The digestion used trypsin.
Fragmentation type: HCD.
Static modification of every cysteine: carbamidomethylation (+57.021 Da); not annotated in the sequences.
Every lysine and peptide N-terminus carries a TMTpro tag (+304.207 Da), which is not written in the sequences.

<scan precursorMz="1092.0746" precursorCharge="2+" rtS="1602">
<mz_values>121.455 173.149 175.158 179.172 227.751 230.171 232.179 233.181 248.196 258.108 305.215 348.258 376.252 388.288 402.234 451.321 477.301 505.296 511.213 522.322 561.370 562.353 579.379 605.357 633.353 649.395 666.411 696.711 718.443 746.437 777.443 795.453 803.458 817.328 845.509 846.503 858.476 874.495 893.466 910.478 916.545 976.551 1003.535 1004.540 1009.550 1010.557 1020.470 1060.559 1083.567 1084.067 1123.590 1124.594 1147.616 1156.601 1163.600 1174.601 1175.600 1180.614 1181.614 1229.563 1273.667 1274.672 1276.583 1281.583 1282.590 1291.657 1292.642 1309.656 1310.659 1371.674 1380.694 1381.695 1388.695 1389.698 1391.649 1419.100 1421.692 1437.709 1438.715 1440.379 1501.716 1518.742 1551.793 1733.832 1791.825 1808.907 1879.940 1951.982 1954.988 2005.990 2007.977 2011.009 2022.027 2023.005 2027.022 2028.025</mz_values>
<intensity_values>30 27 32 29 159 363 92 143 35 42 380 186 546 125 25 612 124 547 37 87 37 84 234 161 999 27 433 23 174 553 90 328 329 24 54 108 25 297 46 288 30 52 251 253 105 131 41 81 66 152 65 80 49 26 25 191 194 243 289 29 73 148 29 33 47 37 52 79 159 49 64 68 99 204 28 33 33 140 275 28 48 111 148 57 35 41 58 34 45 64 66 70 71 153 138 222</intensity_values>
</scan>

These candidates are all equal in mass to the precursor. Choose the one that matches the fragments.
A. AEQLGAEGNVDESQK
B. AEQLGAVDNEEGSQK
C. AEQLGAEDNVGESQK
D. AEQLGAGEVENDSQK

(A)

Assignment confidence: near certain, 99%
Peak annotations:
451.321: y1
579.379: y2
666.411: y3
795.453: y4
910.478: y5
1009.550: y6
1123.590: y7
1180.614: y8
1309.656: y9
1380.694: y10
1437.709: y11
376.252: b1
505.296: b2
633.353: b3
746.437: b4
803.458: b5
874.495: b6
1003.535: b7
1060.559: b8
1174.601: b9
1273.667: b10
1388.695: b11
561.370: y2-H2O
562.353: y2-NH3
777.443: y4-H2O
1156.601: b9-H2O
1371.674: b11-NH3
348.258: a1
477.301: a2
605.357: a3
718.443: a4
846.503: a6
1083.567: precursor-NH3^2+
258.108: int(EQ)
305.215: whole tag
1004.540: b7 isotope
1010.557: y6 isotope
1084.067: precursor-NH3^2+ isotope
1124.594: y7 isotope
1175.600: b9 isotope
1181.614: y8 isotope
1381.695: y10 isotope